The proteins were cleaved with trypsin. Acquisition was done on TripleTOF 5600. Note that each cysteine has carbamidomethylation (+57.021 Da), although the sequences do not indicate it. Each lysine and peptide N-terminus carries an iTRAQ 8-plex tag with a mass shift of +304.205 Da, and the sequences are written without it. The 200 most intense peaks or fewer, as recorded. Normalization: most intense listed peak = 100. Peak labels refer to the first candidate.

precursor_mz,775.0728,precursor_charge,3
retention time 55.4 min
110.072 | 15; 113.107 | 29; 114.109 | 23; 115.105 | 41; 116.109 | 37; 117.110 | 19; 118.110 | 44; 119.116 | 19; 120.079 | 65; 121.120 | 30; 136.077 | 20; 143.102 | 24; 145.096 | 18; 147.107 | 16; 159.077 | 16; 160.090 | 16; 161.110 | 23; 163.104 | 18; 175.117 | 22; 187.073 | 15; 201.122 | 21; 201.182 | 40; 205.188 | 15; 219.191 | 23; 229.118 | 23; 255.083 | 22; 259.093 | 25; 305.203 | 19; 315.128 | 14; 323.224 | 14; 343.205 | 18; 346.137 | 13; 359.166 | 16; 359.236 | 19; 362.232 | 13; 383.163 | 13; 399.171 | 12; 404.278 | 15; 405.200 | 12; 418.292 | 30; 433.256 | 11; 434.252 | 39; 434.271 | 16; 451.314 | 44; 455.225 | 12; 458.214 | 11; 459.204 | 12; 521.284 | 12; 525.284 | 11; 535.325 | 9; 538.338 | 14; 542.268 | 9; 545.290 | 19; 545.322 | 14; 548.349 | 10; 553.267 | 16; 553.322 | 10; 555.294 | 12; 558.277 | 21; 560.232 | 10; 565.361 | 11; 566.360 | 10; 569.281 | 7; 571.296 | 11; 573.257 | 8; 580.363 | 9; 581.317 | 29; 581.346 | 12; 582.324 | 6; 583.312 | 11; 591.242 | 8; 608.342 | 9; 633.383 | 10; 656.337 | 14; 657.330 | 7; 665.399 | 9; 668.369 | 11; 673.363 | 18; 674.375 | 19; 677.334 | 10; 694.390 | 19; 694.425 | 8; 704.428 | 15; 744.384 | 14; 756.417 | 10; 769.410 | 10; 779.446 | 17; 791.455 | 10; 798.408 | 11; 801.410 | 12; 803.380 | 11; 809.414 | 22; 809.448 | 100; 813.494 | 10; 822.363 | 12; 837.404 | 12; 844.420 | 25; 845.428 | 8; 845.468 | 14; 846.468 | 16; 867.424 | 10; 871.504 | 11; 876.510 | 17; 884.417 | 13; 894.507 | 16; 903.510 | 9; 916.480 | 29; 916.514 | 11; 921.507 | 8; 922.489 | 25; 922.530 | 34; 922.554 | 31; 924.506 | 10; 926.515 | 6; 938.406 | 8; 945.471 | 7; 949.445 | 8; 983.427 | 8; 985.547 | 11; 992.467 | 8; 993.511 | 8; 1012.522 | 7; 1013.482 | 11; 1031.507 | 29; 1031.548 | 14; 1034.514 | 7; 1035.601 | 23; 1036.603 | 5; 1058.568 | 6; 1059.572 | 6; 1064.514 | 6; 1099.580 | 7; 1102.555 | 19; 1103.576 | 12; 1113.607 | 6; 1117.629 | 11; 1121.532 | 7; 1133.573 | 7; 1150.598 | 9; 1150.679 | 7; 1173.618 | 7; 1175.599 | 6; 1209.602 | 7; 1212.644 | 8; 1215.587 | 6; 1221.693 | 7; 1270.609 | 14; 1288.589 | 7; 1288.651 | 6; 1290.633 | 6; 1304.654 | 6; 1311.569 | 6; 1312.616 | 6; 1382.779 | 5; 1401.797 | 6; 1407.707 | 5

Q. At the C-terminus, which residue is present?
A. The residue is arginine (R).

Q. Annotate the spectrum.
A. y1 +R = 175.12, y3 +IA = 359.24, y6 +QGE = 673.36, y7 +A = 744.38, y9 +AT = 916.48, y10 +D = 1031.51, y11 +A = 1102.56, y13 +DA = 1288.59, y18++ = 945.47, b1 +E = 434.25, b2 +F = 581.32, b4 +LD = 809.45, b5 +L = 922.53, b6 +I = 1035.60, b10 = 1407.71, y6-NH3 = 656.34, y10-H2O = 1013.48, y13-H2O = 1270.61, a2 = 553.32, prec-NH3+++ = 769.41, int QGE = 315.13, tag reporter = 113.11, tag reporter = 114.11, tag reporter = 115.11, tag reporter = 116.11, tag reporter = 117.11, tag reporter = 118.11, tag reporter = 119.12, tag reporter = 121.12, b2 isotope = 582.32, b6 isotope = 1036.60

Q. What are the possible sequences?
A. EFLDLIDAADATAQGEIAR
Match confidence: very strong, 99%

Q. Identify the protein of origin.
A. Uncharacterized protein (Ahy_B06g080848, A0A444YJA2), residues 1018 to 1036 (other genes whose proteins hold it: 1).

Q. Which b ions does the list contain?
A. b1, b2, b4, b5, b6 and b10.

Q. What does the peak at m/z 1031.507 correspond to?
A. m/z 1031.507: y10, the last 10 residues (DATAQGEIAR), charge 1+.